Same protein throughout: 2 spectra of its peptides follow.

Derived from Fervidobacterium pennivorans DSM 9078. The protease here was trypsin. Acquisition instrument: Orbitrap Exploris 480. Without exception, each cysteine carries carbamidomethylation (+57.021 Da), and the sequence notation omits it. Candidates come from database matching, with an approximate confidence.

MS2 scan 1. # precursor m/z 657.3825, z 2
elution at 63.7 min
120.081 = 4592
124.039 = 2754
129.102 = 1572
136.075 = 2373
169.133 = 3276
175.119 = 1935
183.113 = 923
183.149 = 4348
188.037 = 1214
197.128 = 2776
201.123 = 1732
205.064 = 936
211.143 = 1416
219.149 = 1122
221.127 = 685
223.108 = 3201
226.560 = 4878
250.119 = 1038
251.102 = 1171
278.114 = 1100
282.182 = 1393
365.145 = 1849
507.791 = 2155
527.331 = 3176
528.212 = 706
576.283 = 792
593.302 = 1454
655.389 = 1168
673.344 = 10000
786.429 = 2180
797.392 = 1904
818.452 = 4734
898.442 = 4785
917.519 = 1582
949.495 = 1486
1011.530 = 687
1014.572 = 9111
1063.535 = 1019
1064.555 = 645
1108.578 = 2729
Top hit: ISVPVYQPVGVR, probability 0.99
Fragment annotation:
- 175.119: y1+
- 527.331: y5+
- 655.389: y6+
- 818.452: y7+
- 917.519: y8+
- 1014.572: y9+
- 507.791: y9++
- 201.123: b2+
- 183.113: b2-H2O+
- 282.182: b3-H2O+
- 136.075: immonium Y

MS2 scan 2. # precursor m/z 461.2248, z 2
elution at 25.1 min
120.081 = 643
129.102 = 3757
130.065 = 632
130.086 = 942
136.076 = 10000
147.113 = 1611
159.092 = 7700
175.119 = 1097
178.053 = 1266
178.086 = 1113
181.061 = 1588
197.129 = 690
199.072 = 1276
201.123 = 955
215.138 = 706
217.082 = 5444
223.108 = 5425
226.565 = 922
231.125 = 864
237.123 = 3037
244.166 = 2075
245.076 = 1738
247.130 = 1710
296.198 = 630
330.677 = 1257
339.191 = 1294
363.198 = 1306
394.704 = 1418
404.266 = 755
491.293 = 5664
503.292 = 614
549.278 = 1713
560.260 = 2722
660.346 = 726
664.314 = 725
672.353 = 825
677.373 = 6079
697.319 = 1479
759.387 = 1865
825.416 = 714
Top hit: DEWSTRK, probability 0.95
Fragment annotation:
- 147.113: y1+
- 404.266: y3+
- 491.293: y4+
- 677.373: y5+
- 339.191: y5++
- 245.076: b2+
- 129.102: y1-H2O+
- 130.086: y1-NH3+
- 660.346: y5-NH3+
- 330.677: y5-NH3++
- 394.704: y6-H2O++
- 217.082: a2+
- 159.092: immonium W

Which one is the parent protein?
ABC-type dipeptide transport system, periplasmic component (Ferpe_0761, H9UBI5).

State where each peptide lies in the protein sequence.
DEWSTRK (293-299), ISVPVYQPVGVR (577-588).

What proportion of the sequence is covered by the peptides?
19 of 615 residues (3%).